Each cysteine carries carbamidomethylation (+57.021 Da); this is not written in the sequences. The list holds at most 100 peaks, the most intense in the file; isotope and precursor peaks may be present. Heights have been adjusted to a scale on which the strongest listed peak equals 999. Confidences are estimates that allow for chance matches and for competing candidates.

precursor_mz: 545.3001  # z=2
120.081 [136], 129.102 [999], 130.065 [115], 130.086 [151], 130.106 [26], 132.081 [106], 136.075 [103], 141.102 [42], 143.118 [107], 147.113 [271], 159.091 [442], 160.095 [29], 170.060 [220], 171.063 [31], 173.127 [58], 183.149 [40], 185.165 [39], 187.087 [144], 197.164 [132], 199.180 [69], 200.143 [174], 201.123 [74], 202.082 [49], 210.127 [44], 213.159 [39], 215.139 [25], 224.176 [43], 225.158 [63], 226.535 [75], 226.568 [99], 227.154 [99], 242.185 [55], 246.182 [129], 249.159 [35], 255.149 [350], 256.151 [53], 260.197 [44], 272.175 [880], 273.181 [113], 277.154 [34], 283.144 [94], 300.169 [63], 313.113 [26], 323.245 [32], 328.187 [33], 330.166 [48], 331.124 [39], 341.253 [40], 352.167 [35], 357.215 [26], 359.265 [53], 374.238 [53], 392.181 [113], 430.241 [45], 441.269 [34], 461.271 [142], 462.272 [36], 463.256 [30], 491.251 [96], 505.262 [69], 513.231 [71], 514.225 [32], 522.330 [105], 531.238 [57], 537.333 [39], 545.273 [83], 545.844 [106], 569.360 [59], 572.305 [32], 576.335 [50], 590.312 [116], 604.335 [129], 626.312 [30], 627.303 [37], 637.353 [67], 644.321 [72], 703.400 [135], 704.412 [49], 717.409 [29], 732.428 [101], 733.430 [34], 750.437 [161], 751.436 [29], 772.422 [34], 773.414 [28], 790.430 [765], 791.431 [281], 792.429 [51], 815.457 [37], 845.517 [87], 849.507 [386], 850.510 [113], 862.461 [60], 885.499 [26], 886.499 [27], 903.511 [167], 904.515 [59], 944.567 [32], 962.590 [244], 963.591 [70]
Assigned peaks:
147.113	y1
260.197	y2
374.238	y3
461.271	y4
590.312	y5
703.400	y6
790.430	y7
903.511	y8
300.169	b2
129.102	y1-H2O
130.086	y1-NH3
357.215	y3-NH3
572.305	y5-H2O
772.422	y7-H2O
885.499	y8-H2O
272.175	a2
313.113	int(ESN-H2O)
330.166	int(SLE)
331.124	int(ESN)
159.091	W immonium
130.106	y1-H2O iso1
160.095	W immonium iso1
273.181	a2 iso1
462.272	y4 iso1
791.431	y7 iso1
792.429	y7 iso2
886.499	y8-H2O iso1
904.515	y8 iso1
What it could be: {"WISLESNIK": 0.99}
Elemental formula: C50H80N12O15; Error: -0.9 ppm; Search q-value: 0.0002; From protein: Large ribosomal subunit protein bL9 (rplI, H9UDB2); Observed mass: 1088.586 Da
Probable second peptide in the scan: KLVLDYLVK/2 at m/z 545.85, with b2 242.185, y2 246.182, b3 341.253, y3 359.265, y4 522.330, y5 637.353, b6 732.428, y6 750.437, b7 845.517, y7 849.507, y8 962.590

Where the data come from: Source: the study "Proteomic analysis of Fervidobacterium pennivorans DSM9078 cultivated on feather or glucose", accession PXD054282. The origin of the sample is Fervidobacterium pennivorans DSM 9078. Sample conditions: strain: DSM 9078; genome: CP003260. The protease here was trypsin. These spectra were measured on Orbitrap Exploris 480.